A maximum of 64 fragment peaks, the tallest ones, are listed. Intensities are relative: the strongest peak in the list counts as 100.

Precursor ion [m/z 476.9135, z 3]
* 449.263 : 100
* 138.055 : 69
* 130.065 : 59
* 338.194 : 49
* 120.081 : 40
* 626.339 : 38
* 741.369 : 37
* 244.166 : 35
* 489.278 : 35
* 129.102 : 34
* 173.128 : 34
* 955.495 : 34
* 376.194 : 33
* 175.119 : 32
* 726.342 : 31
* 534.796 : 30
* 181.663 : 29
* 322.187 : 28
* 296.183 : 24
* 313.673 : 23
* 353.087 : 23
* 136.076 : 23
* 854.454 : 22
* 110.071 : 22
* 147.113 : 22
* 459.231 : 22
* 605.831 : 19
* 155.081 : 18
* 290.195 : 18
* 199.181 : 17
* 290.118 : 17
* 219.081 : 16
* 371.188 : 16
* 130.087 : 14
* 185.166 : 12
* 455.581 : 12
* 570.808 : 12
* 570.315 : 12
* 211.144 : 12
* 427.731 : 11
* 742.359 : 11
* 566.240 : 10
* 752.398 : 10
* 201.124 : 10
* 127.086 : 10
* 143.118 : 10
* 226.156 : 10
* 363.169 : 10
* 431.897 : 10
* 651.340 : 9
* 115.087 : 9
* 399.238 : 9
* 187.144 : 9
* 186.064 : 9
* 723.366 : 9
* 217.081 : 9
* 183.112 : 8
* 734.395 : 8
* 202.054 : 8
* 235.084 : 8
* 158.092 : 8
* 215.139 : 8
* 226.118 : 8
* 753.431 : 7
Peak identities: [(110.071, "imm. H"), (155.081, "b2-CH4SO"), (158.092, "y1-NH3"), (175.119, "y1"), (219.081, "b2"), (226.118, "b3-CH4SO"), (290.118, "b3"), (313.673, "y6^2+"), (371.188, "y7^2+"), (376.194, "y4"), (427.731, "y8^2+"), (455.581, "precursor-CH4SO^3+"), (489.278, "y5"), (534.796, "y10^2+"), (570.315, "y11^2+"), (605.831, "y12^2+"), (626.339, "y6"), (723.366, "y7-H2O"), (741.369, "y7"), (854.454, "y8"), (955.495, "y9")]
Peptide matches:
- AM[Oxidation]AALTLDHLSGGR | 0.99
Modifications: oxidation on M2 | Chemical formula: C59H101N19O20S | Precursor error: -0.3 ppm | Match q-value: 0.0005 | Protein: Putative coenzyme F420-dependent oxidoreductase Rv3520c (Rv3520c, O53565) | Measured neutral mass: 1427.719 Da

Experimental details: The sample is from Mycobacterium tuberculosis H37Rv. Cleavage enzyme: trypsin. Instrument: Orbitrap Eclipse.